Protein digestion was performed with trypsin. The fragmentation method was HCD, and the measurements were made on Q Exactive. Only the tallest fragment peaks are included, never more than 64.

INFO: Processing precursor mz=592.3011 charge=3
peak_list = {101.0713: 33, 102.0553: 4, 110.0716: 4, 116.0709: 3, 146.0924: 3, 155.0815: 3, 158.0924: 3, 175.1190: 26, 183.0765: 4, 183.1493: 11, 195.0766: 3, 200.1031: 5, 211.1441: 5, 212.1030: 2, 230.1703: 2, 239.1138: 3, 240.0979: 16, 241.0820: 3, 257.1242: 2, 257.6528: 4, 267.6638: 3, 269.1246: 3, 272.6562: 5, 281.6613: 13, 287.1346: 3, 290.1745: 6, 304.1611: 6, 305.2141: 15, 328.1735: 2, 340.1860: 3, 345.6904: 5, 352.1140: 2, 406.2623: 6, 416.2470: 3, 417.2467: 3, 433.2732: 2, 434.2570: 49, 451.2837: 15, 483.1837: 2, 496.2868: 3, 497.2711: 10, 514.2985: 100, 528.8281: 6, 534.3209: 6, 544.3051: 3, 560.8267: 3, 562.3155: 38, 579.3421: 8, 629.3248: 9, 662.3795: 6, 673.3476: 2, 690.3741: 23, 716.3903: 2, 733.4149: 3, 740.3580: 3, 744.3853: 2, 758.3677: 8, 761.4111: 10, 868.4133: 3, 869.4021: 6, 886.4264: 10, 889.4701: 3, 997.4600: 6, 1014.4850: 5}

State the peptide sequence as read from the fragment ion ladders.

Converting the precursor at m/z 592.3011 (3+) to neutral mass gives 1773.881 Da.

Starting from water plus a proton (19.018), the y series reads from the C-terminus:
y1 175.1190: +156.1012 = R
y2 304.1611: +129.0421 = E
y3 417.2467: +113.0856 = L/I
y4 514.2985: +97.0518 = P
y5 629.3248: +115.0263 = D
y6 758.3677: +129.0429 = E
y7 886.4264: +128.0587 = Q
y8 1014.4850: +128.0586 = Q
Spacing between the final y ion and MH+: 760.40 = a stretch that the mass alone does not identify

b ladder as read from the N-terminus, with a proton (1.007) as the base:
b1 434.2570: +433.2497 = E with the terminal +304.21
b2 562.3155: +128.0585 = Q
b3 690.3741: +128.0586 = Q
b4 761.4111: +71.0370 = A
b5 889.4701: +128.0590 = Q

Calculated mass 1773.882 Da; matched peptide (tmtpro)-EQQAQQEDPIER. Caveat: nothing in these steps tells L from I.

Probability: 0.99
Marked peaks:
* 101.0713 = Imm-Q
* 102.0553 = Imm-E
* 158.0924 = y1-17
* 175.1190 = y1
* 183.1493 = internal-PI-28
* 200.1031 = internal-QA
* 211.1441 = internal-PI
* 257.1242 = internal-QQ
* 257.6528 = y4(2+)
* 287.1346 = y2-17
* 304.1611 = y2
* 305.2141 = tag ion
* 340.1860 = internal-PIE
* 406.2623 = a1
* 417.2467 = y3
* 434.2570 = b1
* 496.2868 = y4-18
* 497.2711 = y4-17
* 514.2985 = y4
* 534.3209 = a2
* 544.3051 = b2-18
* 562.3155 = b2
* 629.3248 = y5
* 662.3795 = a3
* 673.3476 = b3-17
* 690.3741 = b3
* 733.4149 = a4
* 740.3580 = y6-18
* 744.3853 = b4-17
* 758.3677 = y6
* 761.4111 = b4
* 868.4133 = y7-18
* 869.4021 = y7-17
* 886.4264 = y7
* 889.4701 = b5
* 997.4600 = y8-17
* 1014.4850 = y8